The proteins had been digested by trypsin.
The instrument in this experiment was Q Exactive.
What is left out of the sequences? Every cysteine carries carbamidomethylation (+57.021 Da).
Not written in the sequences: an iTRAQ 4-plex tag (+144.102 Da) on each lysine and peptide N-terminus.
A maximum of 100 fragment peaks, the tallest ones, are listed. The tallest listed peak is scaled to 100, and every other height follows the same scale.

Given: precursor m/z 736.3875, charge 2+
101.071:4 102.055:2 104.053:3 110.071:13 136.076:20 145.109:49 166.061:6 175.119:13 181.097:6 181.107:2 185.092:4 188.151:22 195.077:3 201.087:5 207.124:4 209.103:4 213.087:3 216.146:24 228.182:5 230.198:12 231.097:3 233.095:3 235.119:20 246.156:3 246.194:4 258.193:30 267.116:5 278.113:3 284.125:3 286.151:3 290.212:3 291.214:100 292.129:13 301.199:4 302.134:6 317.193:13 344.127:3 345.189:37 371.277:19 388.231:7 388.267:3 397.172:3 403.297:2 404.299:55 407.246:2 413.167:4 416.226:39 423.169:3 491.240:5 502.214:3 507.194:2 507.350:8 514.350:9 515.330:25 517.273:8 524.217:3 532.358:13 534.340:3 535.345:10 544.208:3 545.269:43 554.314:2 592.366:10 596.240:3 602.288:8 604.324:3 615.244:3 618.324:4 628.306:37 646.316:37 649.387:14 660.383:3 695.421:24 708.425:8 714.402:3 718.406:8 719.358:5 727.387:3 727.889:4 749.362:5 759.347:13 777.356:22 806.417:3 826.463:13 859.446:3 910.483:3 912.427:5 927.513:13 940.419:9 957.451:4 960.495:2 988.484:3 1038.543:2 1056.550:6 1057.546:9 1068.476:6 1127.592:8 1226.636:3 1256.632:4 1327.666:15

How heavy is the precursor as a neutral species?
1470.760 Da, where the mass equals 2 times (m/z − 1.00728).

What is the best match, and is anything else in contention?
AEAETMYQIK 0.99

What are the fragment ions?
101.071  Imm-Q
102.055  Imm-E
104.053  Imm-M
136.076  Imm-Y
145.109  whole tag
188.151  a1
201.087  EA internal
213.087  ET-H2O internal
216.146  b1
231.097  ET internal
233.095  TM internal
284.125  AET-H2O internal
291.214  y1
292.129  YQ internal
302.134  AET internal
317.193  a2
345.189  b2
388.231  a3
404.299  y2
416.226  b3
423.169  MYQ internal
514.350  y3-H2O
515.330  y3-NH3
517.273  a4
524.217  TMYQ internal
532.358  y3
545.269  b4
618.324  a5
628.306  b5-H2O
646.316  b5
695.421  y4
727.387  parent-H2O++
727.889  parent-H2O++ isotope
749.362  a6
759.347  b6-H2O
777.356  b6
826.463  y5
910.483  y6-NH3
912.427  a7
927.513  y6
940.419  b7
1038.543  y7-H2O
1056.550  y7
1068.476  b8
1127.592  y8
1256.632  y9

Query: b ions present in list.
b1, b2, b3, b4, b5, b6, b7 and b8.

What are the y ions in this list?
y1, y2, y3, y4, y5, y6, y7, y8 and y9.

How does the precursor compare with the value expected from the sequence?
The calculated m/z is 736.3889, so the error is -1.9 ppm.

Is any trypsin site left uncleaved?
No missed cleavages.